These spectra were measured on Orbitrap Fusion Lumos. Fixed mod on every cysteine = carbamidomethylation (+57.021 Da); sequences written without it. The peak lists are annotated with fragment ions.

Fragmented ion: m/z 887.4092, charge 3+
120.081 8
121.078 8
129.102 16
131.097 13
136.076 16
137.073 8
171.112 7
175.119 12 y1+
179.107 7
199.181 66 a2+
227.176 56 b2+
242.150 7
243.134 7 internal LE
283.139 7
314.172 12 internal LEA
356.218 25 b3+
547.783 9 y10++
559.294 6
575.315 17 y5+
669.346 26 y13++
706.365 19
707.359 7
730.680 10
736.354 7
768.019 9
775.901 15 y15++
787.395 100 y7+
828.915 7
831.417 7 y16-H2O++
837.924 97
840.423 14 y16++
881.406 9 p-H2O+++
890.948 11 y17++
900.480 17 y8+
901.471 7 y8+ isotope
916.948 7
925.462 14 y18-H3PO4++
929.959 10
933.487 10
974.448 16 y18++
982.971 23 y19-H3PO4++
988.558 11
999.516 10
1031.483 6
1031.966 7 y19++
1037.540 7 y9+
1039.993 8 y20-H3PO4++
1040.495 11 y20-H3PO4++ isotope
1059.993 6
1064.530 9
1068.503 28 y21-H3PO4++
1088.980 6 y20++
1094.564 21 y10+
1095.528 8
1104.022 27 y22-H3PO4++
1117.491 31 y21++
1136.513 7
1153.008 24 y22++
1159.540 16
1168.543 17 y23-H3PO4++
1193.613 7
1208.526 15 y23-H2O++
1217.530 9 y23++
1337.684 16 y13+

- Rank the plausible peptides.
  - ILEAGNDS(+79.97)TENVGSVGHIPDLESAR (prob. 0.95)